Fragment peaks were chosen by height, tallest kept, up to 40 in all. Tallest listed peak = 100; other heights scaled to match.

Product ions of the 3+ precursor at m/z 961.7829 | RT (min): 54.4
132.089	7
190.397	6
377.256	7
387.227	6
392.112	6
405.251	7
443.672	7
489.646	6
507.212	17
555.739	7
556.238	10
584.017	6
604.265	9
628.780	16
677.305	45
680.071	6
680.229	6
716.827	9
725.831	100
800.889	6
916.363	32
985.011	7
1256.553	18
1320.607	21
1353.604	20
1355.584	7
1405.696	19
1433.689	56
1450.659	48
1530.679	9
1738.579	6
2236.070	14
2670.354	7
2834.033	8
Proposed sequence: ERDEEQEPPPLLPPPGTGEEAGPGGGDR
Posterior probability: 90%
Other candidates: n/a
Mods: none; Precursor mass error: -1.7 ppm; Intensity explained: 78%; Bonds covered: 8 of 27; From protein: PAX3- and PAX7-binding protein 1 (PAXBP1, Q9Y5B6)
Peak identities: 1256.553 is y14+; 628.780 is y14++; 1353.604 is y15+; 677.305 is y15++; 1450.659 is y16+; 725.831 is y16++; 916.363 is b7+; 507.212 is b8++; 555.739 is b9++; 604.265 is b10++; 1320.607 is b11+; 1433.689 is b12+; 716.827 is y16-H2O++; 1405.696 is a12+; 405.251 is int(PPPL); 556.238 is b9++ isotope

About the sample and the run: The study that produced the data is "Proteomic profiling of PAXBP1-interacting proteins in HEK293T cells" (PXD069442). This sample is of Homo sapiens origin. The sample: strain: HEK293T; material: cells; extract: in-gel tryptic digest of gel slices. Digestion was done with trypsin. Spectra from Orbitrap Fusion, fragmentation method HCD.